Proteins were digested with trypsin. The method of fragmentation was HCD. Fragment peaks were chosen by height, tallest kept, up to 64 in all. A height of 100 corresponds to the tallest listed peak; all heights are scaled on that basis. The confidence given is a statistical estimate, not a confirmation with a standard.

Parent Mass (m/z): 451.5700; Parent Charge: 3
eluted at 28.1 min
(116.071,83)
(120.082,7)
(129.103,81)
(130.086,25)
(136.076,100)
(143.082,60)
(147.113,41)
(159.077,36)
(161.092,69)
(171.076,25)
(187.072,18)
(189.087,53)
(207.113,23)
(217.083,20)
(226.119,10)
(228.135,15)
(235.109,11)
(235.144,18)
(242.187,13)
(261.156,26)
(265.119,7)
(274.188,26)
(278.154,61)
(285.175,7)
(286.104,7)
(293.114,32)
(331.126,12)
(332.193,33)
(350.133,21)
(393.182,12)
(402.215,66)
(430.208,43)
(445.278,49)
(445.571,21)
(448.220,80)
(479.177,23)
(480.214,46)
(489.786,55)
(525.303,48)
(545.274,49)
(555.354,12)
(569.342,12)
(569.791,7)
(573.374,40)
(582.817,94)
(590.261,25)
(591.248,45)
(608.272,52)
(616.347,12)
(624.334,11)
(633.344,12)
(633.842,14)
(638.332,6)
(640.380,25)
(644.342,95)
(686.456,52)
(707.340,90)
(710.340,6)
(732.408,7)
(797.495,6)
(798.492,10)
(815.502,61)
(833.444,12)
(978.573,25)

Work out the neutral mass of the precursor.
Using (m/z − 1.00728) × 3, the mass is 1351.688 Da.

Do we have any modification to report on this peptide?
No reportable modification.

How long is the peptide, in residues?
Its length is 12 residues.

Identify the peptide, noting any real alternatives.
* STDAYELKIANK (prob. 90%)

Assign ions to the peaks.
147.113 y1, 261.156 y2, 332.193 y3, 445.278 y4, 573.374 y5, 686.456 y6, 815.502 y7, 978.573 y8, 489.786 y8²⁺, 525.303 y9²⁺, 582.817 y10²⁺, 633.344 y11²⁺, 189.087 b2, 129.103 y1-H2O, 130.086 y1-NH3, 797.495 y7-H2O, 624.334 y11-H2O²⁺, 171.076 b2-H2O, 286.104 b3-H2O, 161.092 a2, 445.571 precursor-H2O³⁺, 350.133 internal-DAY, 479.177 internal-DAYE, 136.076 Imm-Y, 633.842 y11²⁺ M+1

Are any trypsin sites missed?
Missed sites: 1, after K8.

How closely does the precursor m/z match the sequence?
The theoretical m/z is 451.5734, which gives an error of -7.5 ppm.

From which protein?
Serpin B3 (SERPINB3, P29508), residues 95 to 106 (shared; other genes: 1).

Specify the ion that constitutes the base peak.
m/z 136.076 corresponds to Imm-Y, i.e. the immonium ion of tyrosine.